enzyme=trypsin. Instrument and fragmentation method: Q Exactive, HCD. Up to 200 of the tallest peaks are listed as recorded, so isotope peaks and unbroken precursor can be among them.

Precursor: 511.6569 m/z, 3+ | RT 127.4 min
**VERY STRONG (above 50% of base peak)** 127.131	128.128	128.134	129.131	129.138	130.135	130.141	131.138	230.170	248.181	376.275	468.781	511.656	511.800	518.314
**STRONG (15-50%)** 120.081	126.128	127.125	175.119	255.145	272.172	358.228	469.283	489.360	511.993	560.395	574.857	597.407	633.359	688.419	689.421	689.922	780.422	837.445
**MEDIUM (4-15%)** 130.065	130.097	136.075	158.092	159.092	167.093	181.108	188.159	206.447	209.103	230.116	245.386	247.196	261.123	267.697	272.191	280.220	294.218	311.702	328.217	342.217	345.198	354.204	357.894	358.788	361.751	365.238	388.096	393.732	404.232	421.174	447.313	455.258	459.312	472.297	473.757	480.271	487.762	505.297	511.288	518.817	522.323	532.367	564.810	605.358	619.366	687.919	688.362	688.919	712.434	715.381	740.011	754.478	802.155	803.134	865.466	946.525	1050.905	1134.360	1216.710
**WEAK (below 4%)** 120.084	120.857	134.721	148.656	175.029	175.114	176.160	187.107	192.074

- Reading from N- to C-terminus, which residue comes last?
  R = arginine.

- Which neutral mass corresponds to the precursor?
  Neutral mass: 1531.949 Da; formula: (m/z − 1.00728) × 3.

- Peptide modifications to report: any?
  Yes. Mods: a TMT 6/10/11-plex tag on the N-terminus and a TMT 6/10/11-plex tag on K1.

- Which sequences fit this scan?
  (tmt)-K(tmt)YADVIIPR - almost certain

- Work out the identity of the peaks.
    126.128 tag reporter
  127.125 tag reporter
  127.131 tag reporter
  128.128 tag reporter
  128.134 tag reporter
  129.131 tag reporter
  129.138 tag reporter
  130.135 tag reporter
  130.141 tag reporter
  131.138 tag reporter
  136.075 Y immonium
  158.092 y1-NH3+
  175.119 y1+
  230.170 cleaved tag
  255.145 y2-NH3+
  272.172 y2+
  294.218 b1++
  468.781 b4++
  469.283 b4++ 13C
  511.656 p+++
  511.993 p+++ 13C
  518.314 b5++
  518.817 b5++ 13C
  574.857 b6++
  597.407 y5+
  712.434 y6+